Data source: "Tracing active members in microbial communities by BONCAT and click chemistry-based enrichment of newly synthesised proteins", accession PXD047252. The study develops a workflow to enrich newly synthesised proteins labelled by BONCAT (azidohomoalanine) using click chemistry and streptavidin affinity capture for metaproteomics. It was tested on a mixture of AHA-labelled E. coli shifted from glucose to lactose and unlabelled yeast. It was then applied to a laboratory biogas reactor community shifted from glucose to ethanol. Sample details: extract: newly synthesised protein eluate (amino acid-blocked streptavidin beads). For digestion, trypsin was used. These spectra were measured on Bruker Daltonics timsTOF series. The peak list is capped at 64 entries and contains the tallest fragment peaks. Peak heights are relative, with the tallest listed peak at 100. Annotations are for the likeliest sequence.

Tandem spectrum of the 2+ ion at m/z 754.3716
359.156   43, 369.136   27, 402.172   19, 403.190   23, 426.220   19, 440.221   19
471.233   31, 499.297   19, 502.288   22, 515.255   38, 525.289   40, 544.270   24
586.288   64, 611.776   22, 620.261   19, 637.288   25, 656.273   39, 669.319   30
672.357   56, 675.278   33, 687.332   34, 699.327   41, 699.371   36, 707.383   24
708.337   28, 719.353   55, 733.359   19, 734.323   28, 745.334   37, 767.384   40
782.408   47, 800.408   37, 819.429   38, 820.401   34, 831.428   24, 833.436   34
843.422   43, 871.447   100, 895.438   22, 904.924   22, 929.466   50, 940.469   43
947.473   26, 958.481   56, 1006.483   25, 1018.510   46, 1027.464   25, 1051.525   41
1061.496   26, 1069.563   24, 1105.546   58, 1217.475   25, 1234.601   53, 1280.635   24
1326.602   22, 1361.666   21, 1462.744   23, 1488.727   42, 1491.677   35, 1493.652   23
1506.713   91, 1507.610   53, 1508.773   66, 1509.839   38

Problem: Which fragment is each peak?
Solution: 403.190 is y3; 637.288 is y5; 708.337 is y6; 1280.635 is y11; 586.288 is b5; 687.332 is b6; 800.408 is b7; 871.447 is b8; 958.481 is b9; 1105.546 is b10; 1361.666 is b12; 620.261 is y5-NH3; 669.319 is b6-H2O; 782.408 is b7-H2O; 940.469 is b9-H2O; 471.233 is b9-NH3 2+; 544.270 is b10-H2O 2+; 359.156 is int. DDK

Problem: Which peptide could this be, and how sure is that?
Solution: NLDDKTIASFQQQ (high, 99%)

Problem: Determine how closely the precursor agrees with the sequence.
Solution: Using the theoretical m/z of 754.3730, one obtains an error of -1.8 ppm.

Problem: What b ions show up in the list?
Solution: b5, b6, b7, b8, b9, b10 and b12.

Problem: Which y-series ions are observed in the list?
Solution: y3, y5, y6 and y11.

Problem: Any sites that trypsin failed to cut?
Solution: Missed cleavages: 1; C-terminal to K5.